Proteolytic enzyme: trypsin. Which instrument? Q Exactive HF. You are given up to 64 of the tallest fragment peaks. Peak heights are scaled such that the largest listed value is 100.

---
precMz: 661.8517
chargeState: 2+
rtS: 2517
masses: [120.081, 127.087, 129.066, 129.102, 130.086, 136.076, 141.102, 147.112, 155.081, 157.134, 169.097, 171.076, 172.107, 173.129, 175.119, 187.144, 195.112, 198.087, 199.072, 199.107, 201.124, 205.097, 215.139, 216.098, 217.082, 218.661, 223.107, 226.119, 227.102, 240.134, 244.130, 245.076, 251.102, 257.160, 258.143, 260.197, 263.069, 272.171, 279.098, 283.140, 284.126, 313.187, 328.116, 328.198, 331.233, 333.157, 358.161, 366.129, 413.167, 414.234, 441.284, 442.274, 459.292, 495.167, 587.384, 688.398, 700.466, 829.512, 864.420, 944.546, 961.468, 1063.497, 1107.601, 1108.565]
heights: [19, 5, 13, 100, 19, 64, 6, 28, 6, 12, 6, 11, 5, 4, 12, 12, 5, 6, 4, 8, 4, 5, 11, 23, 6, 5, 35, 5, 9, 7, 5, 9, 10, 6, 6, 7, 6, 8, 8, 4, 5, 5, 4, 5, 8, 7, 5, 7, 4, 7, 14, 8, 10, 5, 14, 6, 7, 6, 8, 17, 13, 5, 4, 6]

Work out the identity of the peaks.
b(2) at 129.066 | y(1)-H2O at 129.102 | y(1)-NH3 at 130.086 | immonium Y at 136.076 | y(1) at 147.112 | b(3)-H2O at 198.087 | b(3) at 216.098 | y(2) at 260.197 | int. QAI at 313.187 | int. KQA at 328.198 | y(3) at 331.233 | int. DEI at 358.161 | int. SYD at 366.129 | y(4)-H2O at 441.284 | y(4)-NH3 at 442.274 | y(4) at 459.292 | y(5) at 587.384 | y(6) at 700.466 | y(7) at 829.512 | b(8) at 864.420 | y(8) at 944.546 | b(10) at 1063.497 | y(9) at 1107.601

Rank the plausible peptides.
GASYDEIKQAIK [0.99]